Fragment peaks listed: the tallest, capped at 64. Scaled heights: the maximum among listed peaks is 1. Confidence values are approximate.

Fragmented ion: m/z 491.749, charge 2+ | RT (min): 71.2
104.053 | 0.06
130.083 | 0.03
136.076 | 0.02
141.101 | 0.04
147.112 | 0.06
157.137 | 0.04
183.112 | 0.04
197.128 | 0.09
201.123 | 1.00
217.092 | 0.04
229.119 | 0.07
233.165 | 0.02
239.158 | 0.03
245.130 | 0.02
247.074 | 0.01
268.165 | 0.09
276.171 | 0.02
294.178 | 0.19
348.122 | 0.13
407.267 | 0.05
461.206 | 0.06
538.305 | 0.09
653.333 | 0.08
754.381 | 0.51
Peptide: DITDMLFK [confident, 99%]
Modified residues: none
Theoretical neutral mass: 981.4841 Da
Matched intensity: 84%
Neutral mass: 981.483 Da
Ion assignments: 104.053 Imm-M, 147.112 y1+, 201.123 a2+, 229.119 b2+, 245.130 internal ML, 247.074 internal DM, 276.171 y2-H2O+, 294.178 y2+, 348.122 internal TDM, 407.267 y3+, 461.206 internal ITDM, 538.305 y4+, 653.333 y5+, 754.381 y6+

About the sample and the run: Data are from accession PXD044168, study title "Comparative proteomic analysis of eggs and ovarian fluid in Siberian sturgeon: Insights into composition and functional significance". The biological material was derived from Acipenser baerii. Digestion enzyme: trypsin. MS used: Orbitrap Exploris 480.